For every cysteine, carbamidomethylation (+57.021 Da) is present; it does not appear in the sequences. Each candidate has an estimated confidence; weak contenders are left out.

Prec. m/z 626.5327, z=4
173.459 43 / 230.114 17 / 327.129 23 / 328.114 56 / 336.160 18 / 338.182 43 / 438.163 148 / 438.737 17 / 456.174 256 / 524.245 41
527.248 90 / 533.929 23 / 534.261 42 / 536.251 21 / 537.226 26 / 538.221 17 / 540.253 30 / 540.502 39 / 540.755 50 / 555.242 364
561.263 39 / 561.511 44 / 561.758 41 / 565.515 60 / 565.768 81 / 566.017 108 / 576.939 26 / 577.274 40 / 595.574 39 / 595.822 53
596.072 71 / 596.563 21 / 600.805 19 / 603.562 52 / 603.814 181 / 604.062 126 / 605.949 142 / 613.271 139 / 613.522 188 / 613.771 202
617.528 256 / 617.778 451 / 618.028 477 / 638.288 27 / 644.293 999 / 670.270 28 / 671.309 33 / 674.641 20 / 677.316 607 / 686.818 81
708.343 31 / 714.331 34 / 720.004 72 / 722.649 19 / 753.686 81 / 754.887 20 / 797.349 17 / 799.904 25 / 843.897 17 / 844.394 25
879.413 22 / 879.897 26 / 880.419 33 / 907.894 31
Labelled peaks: 338.182 = y2 +YR, 524.245 = y4 +GE, 671.309 = y5 +F, 336.160 = y5(2+), 638.288 = y10(2+), 686.818 = y11(2+) +P, 533.929 = y13(3+) +AR, 576.939 = y14(3+) +E, 605.949 = y15(3+) +S, 644.293 = y16(3+) +D, 677.316 = y17(3+) +V, 720.004 = y18(3+) +Q, 540.253 = y18(4+), 753.686 = y19(3+) +T, 565.515 = y19(4+), 722.649 = b19(3+), 328.114 = b3-H2O, 456.174 = b4-H2O, 555.242 = b5-H2O, 670.270 = b6-H2O, 907.894 = b16-H2O(2+), 230.114 = TQ internal, 534.261 = y13(3+) isotope, 540.502 = y18(4+) isotope, 540.755 = y18(4+) 2nd isotope, 565.768 = y19(4+) isotope, 566.017 = y19(4+) 2nd isotope, 577.274 = y14(3+) isotope
Candidate: EDTQVDSEARPMKDETFGEYR [confident]
PTMs: none; Molecular formula: C104H159N29O41S; Theoretical neutral mass: 2502.0969 Da; Share of listed intensity explained: 53%; Cleavages seen: 12 of 20; Protein match: Neural cell adhesion molecule L1 (L1cam, P11627); Position in protein: 1160-1180; Order not fixed by the main ion series: E1-D2, A9-R10, M12-T16, G18-E19, Y20-R21

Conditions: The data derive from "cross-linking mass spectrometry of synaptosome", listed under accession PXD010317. The sample was prepared from Mus musculus. Conditions of this sample: run type: fraction series; strain: C57BL/6; material: cerebellum; extract: synaptosome fraction; treatment: DSSO cross-linking; fraction: SCX fraction 17. The digesting enzyme was trypsin. Setup: LTQ Orbitrap Elite, CID.